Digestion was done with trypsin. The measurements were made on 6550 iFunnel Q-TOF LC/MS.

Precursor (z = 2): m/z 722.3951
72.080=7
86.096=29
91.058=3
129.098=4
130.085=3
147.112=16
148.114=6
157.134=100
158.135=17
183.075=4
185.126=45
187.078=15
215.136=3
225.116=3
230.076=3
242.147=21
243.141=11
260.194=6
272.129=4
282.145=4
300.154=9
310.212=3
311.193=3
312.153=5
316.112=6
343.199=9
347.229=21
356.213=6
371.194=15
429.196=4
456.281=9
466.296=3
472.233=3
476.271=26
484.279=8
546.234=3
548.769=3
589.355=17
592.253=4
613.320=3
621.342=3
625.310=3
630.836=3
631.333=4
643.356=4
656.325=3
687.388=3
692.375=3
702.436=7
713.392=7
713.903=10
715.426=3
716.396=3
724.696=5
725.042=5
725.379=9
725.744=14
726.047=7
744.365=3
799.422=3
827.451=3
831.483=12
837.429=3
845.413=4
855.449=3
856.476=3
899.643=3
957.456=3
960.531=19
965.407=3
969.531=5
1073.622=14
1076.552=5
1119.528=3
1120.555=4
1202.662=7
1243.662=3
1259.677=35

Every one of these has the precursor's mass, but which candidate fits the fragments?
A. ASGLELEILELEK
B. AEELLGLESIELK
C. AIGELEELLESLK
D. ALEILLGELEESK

The answer is C, AIGELEELLESLK. Series b and y, matched ions: 2 for A, 6 for B, 17 for C and 3 for D.

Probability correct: 0.99
What each peak is: 86.096 = imm. L/I, 130.085 = y1-NH3, 147.112 = y1, 157.134 = a2, 185.126 = b2, 242.147 = b3, 260.194 = y2, 282.145 = internal IGE-H2O, 300.154 = internal IGE, 343.199 = a4, 347.229 = y3, 371.194 = b4, 429.196 = internal GELE, 456.281 = a5, 476.271 = y4, 484.279 = b5, 589.355 = y5, 613.320 = b6, 621.342 = y11-H2O++, 702.436 = y6, 713.392 = precursor-H2O++, 827.451 = a8, 831.483 = y7, 837.429 = b8-H2O, 855.449 = b8, 960.531 = y8, 1073.622 = y9, 1202.662 = y10, 1259.677 = y11